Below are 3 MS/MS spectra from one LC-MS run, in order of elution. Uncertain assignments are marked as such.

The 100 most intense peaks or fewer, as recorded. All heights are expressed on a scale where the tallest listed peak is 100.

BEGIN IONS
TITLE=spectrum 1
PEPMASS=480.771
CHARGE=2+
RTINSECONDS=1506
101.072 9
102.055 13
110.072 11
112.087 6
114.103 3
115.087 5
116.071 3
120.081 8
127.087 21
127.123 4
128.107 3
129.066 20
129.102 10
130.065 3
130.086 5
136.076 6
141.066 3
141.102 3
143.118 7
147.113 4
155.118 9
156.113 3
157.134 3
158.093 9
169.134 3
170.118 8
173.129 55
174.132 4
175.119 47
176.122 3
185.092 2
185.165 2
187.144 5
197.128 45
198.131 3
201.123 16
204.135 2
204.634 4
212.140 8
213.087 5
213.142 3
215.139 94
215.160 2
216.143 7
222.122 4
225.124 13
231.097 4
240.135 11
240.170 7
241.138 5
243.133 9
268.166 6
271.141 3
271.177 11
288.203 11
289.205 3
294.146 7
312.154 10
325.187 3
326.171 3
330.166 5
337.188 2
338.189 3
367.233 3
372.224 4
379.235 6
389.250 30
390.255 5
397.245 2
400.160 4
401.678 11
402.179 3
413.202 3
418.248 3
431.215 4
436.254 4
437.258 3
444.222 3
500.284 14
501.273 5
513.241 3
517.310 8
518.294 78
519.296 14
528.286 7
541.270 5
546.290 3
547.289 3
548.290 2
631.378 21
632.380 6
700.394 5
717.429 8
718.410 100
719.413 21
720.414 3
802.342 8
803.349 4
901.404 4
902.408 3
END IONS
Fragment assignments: [(718.410, "y6"), (215.139, "a2"), (518.294, "y4"), (173.129, "int(IS-CO)"), (175.119, "y1"), (389.250, "y3"), (719.413, "y6 isotope"), (631.378, "y5"), (201.123, "int(IS)"), (519.296, "y4 isotope"), (500.284, "y4-H2O"), (225.124, "b2-H2O"), (102.055, "a1"), (271.177, "y2-NH3"), (288.203, "y2"), (312.154, "b3-H2O"), (243.133, "b2"), (158.093, "y1-NH3"), (216.143, "a2 isotope"), (632.380, "y5 isotope"), (112.087, "immonium R-NH3"), (390.255, "y3 isotope"), (330.166, "b3"), (700.394, "y6-H2O"), (213.087, "int(ET-H2O)"), (174.132, "int(IS-CO) isotope"), (431.215, "int(SIET)"), (231.097, "int(ET)"), (372.224, "y3-NH3"), (176.122, "y1 isotope"), (720.414, "y6 2nd isotope"), (289.205, "y2 isotope")]
Proposed peptide: EISIETLR (90%)
Mods: none | Chemical formula: C41H73N11O15 | Calculated mass: 959.5288 Da

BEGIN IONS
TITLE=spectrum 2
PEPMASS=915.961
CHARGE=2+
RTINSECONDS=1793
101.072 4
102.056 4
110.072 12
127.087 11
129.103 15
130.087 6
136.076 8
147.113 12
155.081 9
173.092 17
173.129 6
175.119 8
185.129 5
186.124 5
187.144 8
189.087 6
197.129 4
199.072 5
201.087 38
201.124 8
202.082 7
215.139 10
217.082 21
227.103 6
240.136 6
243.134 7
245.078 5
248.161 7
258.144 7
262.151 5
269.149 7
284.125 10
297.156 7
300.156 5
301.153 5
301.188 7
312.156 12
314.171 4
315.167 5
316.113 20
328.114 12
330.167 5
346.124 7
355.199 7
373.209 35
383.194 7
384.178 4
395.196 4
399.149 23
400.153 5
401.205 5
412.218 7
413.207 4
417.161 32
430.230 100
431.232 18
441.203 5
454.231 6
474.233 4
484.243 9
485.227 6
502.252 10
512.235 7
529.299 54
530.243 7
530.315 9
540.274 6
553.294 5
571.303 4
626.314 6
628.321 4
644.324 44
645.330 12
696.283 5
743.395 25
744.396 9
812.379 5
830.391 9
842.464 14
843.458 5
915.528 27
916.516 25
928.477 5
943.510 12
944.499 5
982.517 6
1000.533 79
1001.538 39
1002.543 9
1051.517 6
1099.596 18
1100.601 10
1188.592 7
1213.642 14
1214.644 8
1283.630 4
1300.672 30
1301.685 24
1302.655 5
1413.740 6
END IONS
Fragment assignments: [(430.230, "y4"), (1000.533, "y10"), (529.299, "y5"), (644.324, "y6"), (1001.538, "y10 isotope"), (201.087, "b2"), (373.209, "y3"), (417.161, "b4"), (1300.672, "y13"), (743.395, "y7"), (1301.685, "y13 isotope"), (399.149, "b4-H2O"), (217.082, "int(DT)"), (316.113, "b3"), (431.232, "y4 isotope"), (1099.596, "y11"), (173.092, "a2"), (129.103, "y1-H2O"), (842.464, "y8"), (1213.642, "y12"), (645.330, "y6 isotope"), (147.113, "y1"), (943.510, "y9"), (328.114, "int(EDT-H2O)"), (312.156, "int(DTL-H2O)"), (127.087, "int(GP-CO)"), (215.139, "int(TL)"), (284.125, "int(GPE)"), (1100.601, "y11 isotope"), (502.252, "a5"), (155.081, "int(GP)"), (1002.543, "y10 2nd isotope"), (744.396, "y7 isotope"), (830.391, "b8"), (1214.644, "y12 isotope"), (187.144, "int(TL-CO)"), (201.124, "int(LS)"), (412.218, "y4-H2O"), (297.156, "int(LSN-H2O)"), (383.194, "int(VGPE)"), (346.124, "int(EDT)"), (258.144, "y2-H2O"), (355.199, "y3-H2O"), (530.243, "b5"), (202.082, "int(SN)"), (512.235, "b5-H2O"), (626.314, "y6-H2O"), (189.087, "int(DT-CO)"), (130.087, "y1-NH3"), (982.517, "y10-H2O"), (173.129, "int(LS-CO)"), (227.103, "int(PE)"), (199.072, "int(DT-H2O)"), (301.153, "int(SNV)"), (245.078, "int(ED)"), (315.167, "int(LSN)"), (330.167, "int(DTL)"), (812.379, "b8-H2O"), (400.153, "b4-H2O isotope"), (102.056, "immonium E"), (197.129, "int(TL-H2O)"), (413.207, "y4-NH3"), (314.171, "int(VVD)")]
Proposed peptide: AEDTLSNVGTVVDVGPEK selected as M+1 (99%)
Mods: none | Chemical formula: C77H128N20O31 | Calculated mass: 1828.9054 Da | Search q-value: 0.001

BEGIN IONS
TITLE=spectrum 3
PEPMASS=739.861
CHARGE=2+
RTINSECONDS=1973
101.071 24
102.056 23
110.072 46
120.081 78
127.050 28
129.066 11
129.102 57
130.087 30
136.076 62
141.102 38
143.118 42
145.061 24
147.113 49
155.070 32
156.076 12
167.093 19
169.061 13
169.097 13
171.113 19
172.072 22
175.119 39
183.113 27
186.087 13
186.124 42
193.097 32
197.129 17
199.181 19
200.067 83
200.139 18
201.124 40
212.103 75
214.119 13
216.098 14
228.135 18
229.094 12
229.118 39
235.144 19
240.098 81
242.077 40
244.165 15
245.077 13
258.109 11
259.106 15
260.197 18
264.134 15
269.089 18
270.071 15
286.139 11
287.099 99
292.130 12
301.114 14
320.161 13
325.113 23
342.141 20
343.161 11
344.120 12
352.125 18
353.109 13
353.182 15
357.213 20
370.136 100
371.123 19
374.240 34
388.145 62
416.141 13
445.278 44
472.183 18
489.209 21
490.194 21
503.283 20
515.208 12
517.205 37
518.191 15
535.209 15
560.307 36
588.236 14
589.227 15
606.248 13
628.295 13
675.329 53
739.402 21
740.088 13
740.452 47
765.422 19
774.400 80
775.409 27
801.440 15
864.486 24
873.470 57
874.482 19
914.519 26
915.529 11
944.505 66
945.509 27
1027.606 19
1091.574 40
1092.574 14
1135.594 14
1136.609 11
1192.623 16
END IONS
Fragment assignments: [(370.136, "b3-H2O"), (287.099, "b2"), (774.400, "y7"), (120.081, "immonium F"), (944.505, "y9"), (388.145, "b3"), (873.470, "y8"), (129.102, "y1-H2O"), (675.329, "y6"), (147.113, "y1"), (445.278, "y4"), (1091.574, "y10"), (517.205, "b4-H2O"), (560.307, "y5"), (374.240, "y3"), (130.087, "y1-NH3"), (775.409, "y7 isotope"), (945.509, "y9 isotope"), (145.061, "a1"), (357.213, "y3-NH3"), (371.123, "b3-NH3"), (260.197, "y2"), (269.089, "b2-H2O"), (1192.623, "y11"), (589.227, "b5-NH3"), (259.106, "a2"), (270.071, "b2-NH3"), (518.191, "b4-NH3"), (535.209, "b4"), (301.114, "int(DAN)"), (1092.574, "y10 isotope"), (588.236, "b5-H2O"), (416.141, "int(DDAN)"), (606.248, "b5"), (320.161, "int(TFA)")]
Proposed peptide: [Carbamidomethyl]-DNTFAVVDDANLK (55%); else D[Carbamidomethyl]NTFAVVDDANLK (15%); else other (30%)
The fragments leave the site open.

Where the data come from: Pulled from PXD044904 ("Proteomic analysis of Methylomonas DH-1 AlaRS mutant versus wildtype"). The biological material was derived from Methylomonas sp. Digestion protease: trypsin. Tandem mass spectra were obtained on Q Exactive Plus by means of HCD fragmentation.